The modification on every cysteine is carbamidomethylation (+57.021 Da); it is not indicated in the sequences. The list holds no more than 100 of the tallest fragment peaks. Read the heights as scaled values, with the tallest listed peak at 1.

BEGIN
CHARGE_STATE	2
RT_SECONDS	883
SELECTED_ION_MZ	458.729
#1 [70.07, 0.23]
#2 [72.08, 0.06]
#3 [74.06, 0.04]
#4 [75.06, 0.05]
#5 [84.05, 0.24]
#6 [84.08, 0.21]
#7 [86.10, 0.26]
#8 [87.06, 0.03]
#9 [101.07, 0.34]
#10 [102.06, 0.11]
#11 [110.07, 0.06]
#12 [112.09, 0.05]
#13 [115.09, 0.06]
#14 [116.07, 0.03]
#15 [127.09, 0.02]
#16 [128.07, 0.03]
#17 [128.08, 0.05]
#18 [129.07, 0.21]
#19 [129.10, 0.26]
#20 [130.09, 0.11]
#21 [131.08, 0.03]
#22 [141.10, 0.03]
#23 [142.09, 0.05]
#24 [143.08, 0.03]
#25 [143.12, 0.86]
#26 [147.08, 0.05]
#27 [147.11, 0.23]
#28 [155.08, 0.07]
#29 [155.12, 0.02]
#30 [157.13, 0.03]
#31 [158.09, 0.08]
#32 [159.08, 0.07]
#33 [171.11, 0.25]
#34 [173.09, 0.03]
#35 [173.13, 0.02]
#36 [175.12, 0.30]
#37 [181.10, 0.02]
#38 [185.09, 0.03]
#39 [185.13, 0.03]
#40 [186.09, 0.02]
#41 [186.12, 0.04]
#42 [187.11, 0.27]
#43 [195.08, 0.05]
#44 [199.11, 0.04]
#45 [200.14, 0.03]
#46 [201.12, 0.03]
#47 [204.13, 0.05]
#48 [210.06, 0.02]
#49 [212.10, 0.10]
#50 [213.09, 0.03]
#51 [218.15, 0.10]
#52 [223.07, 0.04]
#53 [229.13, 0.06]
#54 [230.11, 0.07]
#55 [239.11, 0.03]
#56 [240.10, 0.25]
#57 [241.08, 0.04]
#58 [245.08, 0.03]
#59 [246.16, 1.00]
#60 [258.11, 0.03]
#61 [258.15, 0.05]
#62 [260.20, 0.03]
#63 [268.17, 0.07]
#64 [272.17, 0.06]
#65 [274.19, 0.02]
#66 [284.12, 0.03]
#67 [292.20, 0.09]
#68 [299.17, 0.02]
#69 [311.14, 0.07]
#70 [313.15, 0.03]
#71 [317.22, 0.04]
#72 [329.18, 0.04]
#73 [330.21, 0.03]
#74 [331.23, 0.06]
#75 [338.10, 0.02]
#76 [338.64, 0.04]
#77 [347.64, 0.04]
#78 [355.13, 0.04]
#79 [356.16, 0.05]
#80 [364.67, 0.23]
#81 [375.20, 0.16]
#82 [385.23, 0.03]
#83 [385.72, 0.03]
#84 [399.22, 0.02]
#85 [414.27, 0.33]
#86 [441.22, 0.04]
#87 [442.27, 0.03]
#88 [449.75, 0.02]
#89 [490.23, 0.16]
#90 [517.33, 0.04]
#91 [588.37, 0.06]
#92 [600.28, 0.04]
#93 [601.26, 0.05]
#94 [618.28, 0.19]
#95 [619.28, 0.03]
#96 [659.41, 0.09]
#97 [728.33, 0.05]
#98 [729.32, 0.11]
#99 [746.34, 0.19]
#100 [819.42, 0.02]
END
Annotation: y1 at 175.12; y2 at 246.16; y3 at 375.20; y4 at 490.23; y5 at 618.28; y6 at 746.34; b2 at 171.11; b3 at 299.17; y1-NH3 at 158.09; y2-NH3 at 229.13; y5-H2O at 600.28; y6-H2O at 728.33; y6-NH3 at 729.32; y6-H2O 2+ at 364.67; a2 at 143.12; internal-DE at 245.08; Imm-E-H2O at 84.05; Imm-L/I at 86.10; Imm-Q at 101.07; Imm-E at 102.06; Imm-R-NH3 at 112.09
ID: GIQQDEAR
Estimated confidence: 99%
Next best: none
Modified residues: none; Formula: C36H61N13O15; Matched intensity: 48%; Bonds covered: 6 of 7; Protein match: Myosin-2 (myo-2, P12845); Location: 1123-1130; Organism: Caenorhabditis elegans; Precursor neutral mass: 915.443 Da

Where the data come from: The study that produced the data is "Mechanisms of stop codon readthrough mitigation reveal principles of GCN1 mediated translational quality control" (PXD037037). Species in the dataset: Caenorhabditis elegans and Homo sapiens. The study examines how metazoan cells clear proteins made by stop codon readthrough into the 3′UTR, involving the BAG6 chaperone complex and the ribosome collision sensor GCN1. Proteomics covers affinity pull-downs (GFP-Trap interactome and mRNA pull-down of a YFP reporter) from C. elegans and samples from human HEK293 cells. Enzymatic digestion was performed using trypsin. Fragment spectra were generated by HCD and measured on Q Exactive HF.